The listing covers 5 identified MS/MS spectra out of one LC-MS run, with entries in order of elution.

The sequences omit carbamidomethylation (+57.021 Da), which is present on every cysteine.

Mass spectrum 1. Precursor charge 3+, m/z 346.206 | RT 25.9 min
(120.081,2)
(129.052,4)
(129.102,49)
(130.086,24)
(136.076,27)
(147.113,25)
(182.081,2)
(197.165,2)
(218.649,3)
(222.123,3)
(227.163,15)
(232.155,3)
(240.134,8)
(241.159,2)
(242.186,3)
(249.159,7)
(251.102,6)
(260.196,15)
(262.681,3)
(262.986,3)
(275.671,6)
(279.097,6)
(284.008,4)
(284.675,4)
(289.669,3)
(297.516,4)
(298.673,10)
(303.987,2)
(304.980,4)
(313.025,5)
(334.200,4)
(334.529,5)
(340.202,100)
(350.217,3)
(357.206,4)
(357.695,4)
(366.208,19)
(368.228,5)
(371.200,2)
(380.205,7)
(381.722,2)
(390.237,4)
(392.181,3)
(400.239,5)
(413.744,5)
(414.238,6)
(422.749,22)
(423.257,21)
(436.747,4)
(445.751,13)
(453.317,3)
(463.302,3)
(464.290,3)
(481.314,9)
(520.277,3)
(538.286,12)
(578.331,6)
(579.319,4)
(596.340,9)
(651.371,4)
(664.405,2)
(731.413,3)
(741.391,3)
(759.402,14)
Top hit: EKKLDYLK
How sure: 99%
Share of listed intensity explained: 67%; Protein: Uridine phosphorylase 2 (UPP2, O95045)
Peak annotations:
(120.081,2) (?)
(129.052,4) (?)
(129.102,49) (y(1)-H2O)
(130.086,24) (y(1)-NH3)
(136.076,27) (Imm-Y)
(147.113,25) (y(1))
(182.081,2) (?)
(197.165,2) (?)
(218.649,3) (?)
(222.123,3) (?)
(227.163,15) (?)
(232.155,3) (?)
(240.134,8) (b(2)-H2O)
(241.159,2) (b(4)-H2O²⁺)
(242.186,3) (y(2)-H2O)
(249.159,7) (?)
(251.102,6) (internal DY-CO)
(260.196,15) (y(2))
(262.681,3) (?)
(262.986,3) (?)
(275.671,6) (?)
(279.097,6) (internal DY)
(284.008,4) (?)
(284.675,4) (?)
(289.669,3) (?)
(297.516,4) (?)
(298.673,10) (b(5)-H2O²⁺)
(303.987,2) (?)
(304.980,4) (?)
(313.025,5) (?)
(334.200,4) (?)
(334.529,5) (?)
(340.202,100) (prec-H2O³⁺)
(350.217,3) (?)
(357.206,4) (?)
(357.695,4) (?)
(366.208,19) (?)
(368.228,5) (b(3)-H2O)
(371.200,2) (?)
(380.205,7) (b(6)-H2O²⁺)
(381.722,2) (y(6)-NH3²⁺)
(390.237,4) (y(6)²⁺)
(392.181,3) (internal LDY)
(400.239,5) (?)
(413.744,5) (?)
(414.238,6) (?)
(422.749,22) (?)
(423.257,21) (y(3))
(436.747,4) (b(7)-H2O²⁺)
(445.751,13) (b(7)²⁺)
(453.317,3) (?)
(463.302,3) (?)
(464.290,3) (?)
(481.314,9) (b(4)-H2O)
(520.277,3) (y(4)-H2O)
(538.286,12) (y(4))
(578.331,6) (?)
(579.319,4) (?)
(596.340,9) (b(5)-H2O)
(651.371,4) (y(5))
(664.405,2) (?)
(731.413,3) (?)
(741.391,3) (?)
(759.402,14) (b(6)-H2O)

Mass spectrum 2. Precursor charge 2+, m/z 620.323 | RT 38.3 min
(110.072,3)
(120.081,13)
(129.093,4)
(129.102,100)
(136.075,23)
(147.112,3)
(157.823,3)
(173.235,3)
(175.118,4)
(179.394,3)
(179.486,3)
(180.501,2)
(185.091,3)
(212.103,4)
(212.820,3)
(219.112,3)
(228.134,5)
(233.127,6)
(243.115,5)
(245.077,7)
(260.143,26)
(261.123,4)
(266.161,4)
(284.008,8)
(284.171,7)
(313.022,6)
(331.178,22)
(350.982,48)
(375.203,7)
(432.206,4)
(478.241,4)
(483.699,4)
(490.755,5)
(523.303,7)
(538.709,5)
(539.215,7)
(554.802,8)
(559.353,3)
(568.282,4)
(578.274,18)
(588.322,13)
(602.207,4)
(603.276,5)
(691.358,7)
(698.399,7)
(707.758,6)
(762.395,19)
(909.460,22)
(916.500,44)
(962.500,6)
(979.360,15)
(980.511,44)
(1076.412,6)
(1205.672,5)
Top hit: MKAFALFM[+15.9949]HK
How sure: 99%
Share of listed intensity explained: 55%; Protein: Uridine phosphorylase 2 (UPP2, O95045)
Peak annotations:
(110.072,3) (Imm-H)
(120.081,13) (Imm-F)
(129.093,4) (?)
(129.102,100) (y(1)-H2O)
(136.075,23) (?)
(147.112,3) (y(1))
(157.823,3) (?)
(173.235,3) (?)
(175.118,4) (?)
(179.394,3) (?)
(179.486,3) (?)
(180.501,2) (?)
(185.091,3) (?)
(212.103,4) (?)
(212.820,3) (?)
(219.112,3) (?)
(228.134,5) (?)
(233.127,6) (?)
(243.115,5) (b(2)-NH3)
(245.077,7) (?)
(260.143,26) (b(2))
(261.123,4) (?)
(266.161,4) (y(2)-H2O)
(284.008,8) (?)
(284.171,7) (y(2))
(313.022,6) (?)
(331.178,22) (b(3))
(350.982,48) (?)
(375.203,7) (?)
(432.206,4) (?)
(478.241,4) (b(4))
(483.699,4) (?)
(490.755,5) (y(8)²⁺)
(523.303,7) (?)
(538.709,5) (?)
(539.215,7) (?)
(554.802,8) (y(9)²⁺)
(559.353,3) (?)
(568.282,4) (?)
(578.274,18) (y(4))
(588.322,13) (prec-CH4SO²⁺)
(602.207,4) (?)
(603.276,5) (?)
(691.358,7) (y(5))
(698.399,7) (y(6)-CH4SO)
(707.758,6) (?)
(762.395,19) (y(6))
(909.460,22) (y(7))
(916.500,44) (y(8)-CH4SO)
(962.500,6) (?)
(979.360,15) (?)
(980.511,44) (?)
(1076.412,6) (?)
(1205.672,5) (?)

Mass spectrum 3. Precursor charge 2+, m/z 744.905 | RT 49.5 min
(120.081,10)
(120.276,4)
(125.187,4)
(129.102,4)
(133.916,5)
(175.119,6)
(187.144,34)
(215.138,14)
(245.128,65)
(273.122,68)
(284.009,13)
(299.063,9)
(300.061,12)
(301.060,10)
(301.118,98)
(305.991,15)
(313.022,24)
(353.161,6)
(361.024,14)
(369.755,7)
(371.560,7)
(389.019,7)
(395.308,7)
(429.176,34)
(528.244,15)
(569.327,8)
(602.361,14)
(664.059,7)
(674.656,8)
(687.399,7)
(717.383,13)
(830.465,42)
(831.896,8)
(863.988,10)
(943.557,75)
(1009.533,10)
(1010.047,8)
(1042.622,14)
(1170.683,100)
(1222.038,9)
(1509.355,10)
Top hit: [+42.0106]-FEQVILDNIVTR
How sure: 99%
Share of listed intensity explained: 50%; Protein: Uridine phosphorylase 2 (UPP2, O95045)
Peak annotations:
(120.081,10) (Imm-F)
(120.276,4) (?)
(125.187,4) (?)
(129.102,4) (?)
(133.916,5) (?)
(175.119,6) (y(1))
(187.144,34) (?)
(215.138,14) (?)
(245.128,65) (?)
(273.122,68) (?)
(284.009,13) (?)
(299.063,9) (?)
(300.061,12) (?)
(301.060,10) (?)
(301.118,98) (b(2)-H2O)
(305.991,15) (?)
(313.022,24) (?)
(353.161,6) (?)
(361.024,14) (?)
(369.755,7) (?)
(371.560,7) (?)
(389.019,7) (?)
(395.308,7) (?)
(429.176,34) (b(3)-H2O)
(528.244,15) (b(4)-H2O)
(569.327,8) (?)
(602.361,14) (y(5))
(664.059,7) (?)
(674.656,8) (?)
(687.399,7) (?)
(717.383,13) (y(6))
(830.465,42) (y(7))
(831.896,8) (?)
(863.988,10) (?)
(943.557,75) (y(8))
(1009.533,10) (?)
(1010.047,8) (?)
(1042.622,14) (y(9))
(1170.683,100) (y(10))
(1222.038,9) (?)
(1509.355,10) (?)

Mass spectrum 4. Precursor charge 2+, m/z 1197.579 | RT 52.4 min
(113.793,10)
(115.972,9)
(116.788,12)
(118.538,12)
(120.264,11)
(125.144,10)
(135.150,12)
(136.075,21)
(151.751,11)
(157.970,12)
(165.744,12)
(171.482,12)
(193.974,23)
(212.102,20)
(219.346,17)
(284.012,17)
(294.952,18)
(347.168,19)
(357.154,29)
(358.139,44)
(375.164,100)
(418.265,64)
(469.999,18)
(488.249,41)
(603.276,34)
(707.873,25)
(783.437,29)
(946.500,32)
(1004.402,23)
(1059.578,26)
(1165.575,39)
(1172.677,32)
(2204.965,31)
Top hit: NPYLDLM[+15.9949]DEDILYHLDLGTK
How sure: 90%
Share of listed intensity explained: 64%; Protein: Uridine phosphorylase 2 (UPP2, O95045)
Peak annotations:
(113.793,10) (?)
(115.972,9) (?)
(116.788,12) (?)
(118.538,12) (?)
(120.264,11) (?)
(125.144,10) (?)
(135.150,12) (?)
(136.075,21) (Imm-Y)
(151.751,11) (?)
(157.970,12) (?)
(165.744,12) (?)
(171.482,12) (?)
(193.974,23) (?)
(212.102,20) (b(2))
(219.346,17) (?)
(284.012,17) (?)
(294.952,18) (?)
(347.168,19) (a(3))
(357.154,29) (b(3)-H2O)
(358.139,44) (b(3)-NH3)
(375.164,100) (b(3))
(418.265,64) (y(4))
(469.999,18) (?)
(488.249,41) (b(4))
(603.276,34) (b(5))
(707.873,25) (?)
(783.437,29) (y(7))
(946.500,32) (y(8))
(1004.402,23) (?)
(1059.578,26) (y(9))
(1165.575,39) (prec-CH4SO²⁺)
(1172.677,32) (y(10))
(2204.965,31) (?)

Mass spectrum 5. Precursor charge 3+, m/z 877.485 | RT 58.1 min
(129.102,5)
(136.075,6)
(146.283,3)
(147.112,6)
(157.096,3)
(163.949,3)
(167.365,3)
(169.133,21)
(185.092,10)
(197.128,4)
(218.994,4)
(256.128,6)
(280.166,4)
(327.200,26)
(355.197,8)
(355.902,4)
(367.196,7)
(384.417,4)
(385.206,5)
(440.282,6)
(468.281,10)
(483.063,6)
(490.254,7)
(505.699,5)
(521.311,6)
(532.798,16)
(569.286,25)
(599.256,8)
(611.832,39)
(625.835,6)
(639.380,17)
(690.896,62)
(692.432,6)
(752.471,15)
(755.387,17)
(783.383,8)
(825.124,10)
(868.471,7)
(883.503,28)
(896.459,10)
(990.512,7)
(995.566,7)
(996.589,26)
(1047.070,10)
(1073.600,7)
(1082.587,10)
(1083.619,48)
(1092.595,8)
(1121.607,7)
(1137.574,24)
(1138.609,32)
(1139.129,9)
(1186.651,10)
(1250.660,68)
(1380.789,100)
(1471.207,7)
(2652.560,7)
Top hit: TGPVLAISHGM[+15.9949]GIPSISIMLHELIK
How sure: 90%
Share of listed intensity explained: 65%; Protein: Uridine phosphorylase 2 (UPP2, O95045)
Peak annotations:
(129.102,5) (y(1)-H2O)
(136.075,6) (?)
(146.283,3) (?)
(147.112,6) (y(1))
(157.096,3) (internal PS-CO)
(163.949,3) (?)
(167.365,3) (?)
(169.133,21) (internal PV-CO)
(185.092,10) (internal PS)
(197.128,4) (internal PV)
(218.994,4) (?)
(256.128,6) (b(3))
(280.166,4) (?)
(327.200,26) (a(4))
(355.197,8) (b(4))
(355.902,4) (?)
(367.196,7) (?)
(384.417,4) (?)
(385.206,5) (internal PSIS)
(440.282,6) (a(5))
(468.281,10) (b(5))
(483.063,6) (?)
(490.254,7) (?)
(505.699,5) (?)
(521.311,6) (b(6)-H2O)
(532.798,16) (?)
(569.286,25) (b(12)²⁺)
(599.256,8) (?)
(611.832,39) (?)
(625.835,6) (b(13)²⁺)
(639.380,17) (y(5))
(690.896,62) (y(12)²⁺)
(692.432,6) (?)
(752.471,15) (y(6))
(755.387,17) (?)
(783.383,8) (?)
(825.124,10) (?)
(868.471,7) (?)
(883.503,28) (y(7))
(896.459,10) (?)
(990.512,7) (?)
(995.566,7) (?)
(996.589,26) (y(8))
(1047.070,10) (?)
(1073.600,7) (?)
(1082.587,10) (?)
(1083.619,48) (y(9))
(1092.595,8) (?)
(1121.607,7) (?)
(1137.574,24) (b(12))
(1138.609,32) (?)
(1139.129,9) (?)
(1186.651,10) (b(13)-CH4SO)
(1250.660,68) (b(13))
(1380.789,100) (y(12))
(1471.207,7) (?)
(2652.560,7) (?)

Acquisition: Origin (species): Homo sapiens. Enzyme: trypsin. Fragmentation used: HCD.